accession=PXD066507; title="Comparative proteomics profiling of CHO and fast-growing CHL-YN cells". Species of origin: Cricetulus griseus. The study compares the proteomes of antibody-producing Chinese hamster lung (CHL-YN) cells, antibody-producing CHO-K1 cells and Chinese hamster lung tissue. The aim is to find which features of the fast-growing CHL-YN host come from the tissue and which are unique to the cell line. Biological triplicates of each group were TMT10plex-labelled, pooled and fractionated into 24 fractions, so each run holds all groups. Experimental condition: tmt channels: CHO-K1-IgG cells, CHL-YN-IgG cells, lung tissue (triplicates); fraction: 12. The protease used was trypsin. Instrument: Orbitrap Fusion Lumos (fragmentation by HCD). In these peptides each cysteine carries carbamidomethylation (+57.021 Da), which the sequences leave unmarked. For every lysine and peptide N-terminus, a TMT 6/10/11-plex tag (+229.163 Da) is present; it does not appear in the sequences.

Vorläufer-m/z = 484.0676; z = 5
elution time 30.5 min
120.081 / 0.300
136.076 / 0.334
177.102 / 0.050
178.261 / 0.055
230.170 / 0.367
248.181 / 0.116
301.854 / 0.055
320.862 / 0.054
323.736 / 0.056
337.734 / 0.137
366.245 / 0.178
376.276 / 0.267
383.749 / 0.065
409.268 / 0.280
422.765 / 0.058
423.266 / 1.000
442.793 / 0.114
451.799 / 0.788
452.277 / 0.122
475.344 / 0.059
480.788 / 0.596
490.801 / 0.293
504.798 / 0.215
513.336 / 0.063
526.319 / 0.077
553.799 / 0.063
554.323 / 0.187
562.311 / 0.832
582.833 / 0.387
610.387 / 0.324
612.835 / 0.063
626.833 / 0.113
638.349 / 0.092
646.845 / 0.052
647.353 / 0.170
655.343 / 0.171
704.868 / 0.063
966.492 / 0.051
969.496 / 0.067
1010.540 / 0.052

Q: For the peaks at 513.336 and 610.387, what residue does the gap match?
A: For a gap of 97.051, the match is proline (P), with residue mass 97.053.

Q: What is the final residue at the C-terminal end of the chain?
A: Residue: lysine (K).

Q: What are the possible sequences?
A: SKGNYDEGFGHRPHK
Confidence: near certain

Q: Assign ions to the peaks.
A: imm. F (120.08), imm. Y (136.08), whole tag (230.17), y5(3+) (301.85), y6(3+) (320.86), b2(2+) (337.73), b3(2+) (366.25), y1 (376.28), y4(2+) (383.75), b4(2+) (423.27), y5(2+) (452.28), y6(2+) (480.79), b5(2+) (504.80), y2 (513.34), b6-NH3(2+) (553.80), y7(2+) (554.32), b6(2+) (562.31), y8(2+) (582.83), y3 (610.39), b7(2+) (626.83), y9-H2O(2+) (638.35), y9(2+) (647.35), b8(2+) (655.34), y10(2+) (704.87)